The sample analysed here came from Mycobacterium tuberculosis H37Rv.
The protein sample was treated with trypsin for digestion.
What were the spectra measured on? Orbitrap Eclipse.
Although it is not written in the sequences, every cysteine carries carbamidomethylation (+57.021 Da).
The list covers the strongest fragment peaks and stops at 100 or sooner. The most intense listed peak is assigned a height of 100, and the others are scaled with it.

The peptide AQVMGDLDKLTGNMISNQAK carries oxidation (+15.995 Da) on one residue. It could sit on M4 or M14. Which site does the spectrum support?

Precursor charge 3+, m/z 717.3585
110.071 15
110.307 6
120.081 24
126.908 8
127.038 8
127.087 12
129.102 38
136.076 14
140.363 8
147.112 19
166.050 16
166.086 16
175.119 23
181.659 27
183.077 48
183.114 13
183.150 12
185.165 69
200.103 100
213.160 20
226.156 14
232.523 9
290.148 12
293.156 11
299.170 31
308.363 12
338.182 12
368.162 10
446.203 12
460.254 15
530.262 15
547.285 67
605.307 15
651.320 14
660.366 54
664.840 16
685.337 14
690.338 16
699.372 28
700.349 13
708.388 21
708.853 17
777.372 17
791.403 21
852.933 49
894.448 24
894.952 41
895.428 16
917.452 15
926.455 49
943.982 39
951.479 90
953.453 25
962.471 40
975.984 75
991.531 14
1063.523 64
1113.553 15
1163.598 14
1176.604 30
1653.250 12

The modification must be on M4, not on M14, to fit y16^2 at 852.933, y9 at 962.471 and y10 at 1063.523. M4 is the site: AQVM[Oxidation]GDLDKLTGNMISNQAK.

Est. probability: 99%
Ions assigned: 147.112 (y1); 460.254 (y4); 547.285 (y5); 660.366 (y6); 791.403 (y7); 962.471 (y9); 1063.523 (y10); 1176.604 (y11); 852.933 (y16^2); 926.455 (y17^2); 975.984 (y18^2); 200.103 (b2); 299.170 (b3); 446.203 (b4); 129.102 (y1-18); 530.262 (y5-17); 894.448 (y17-64^2); 917.452 (y17-18^2); 943.982 (y18-64^2); 183.077 (b2-17); 894.952 (y17-64^2 13C)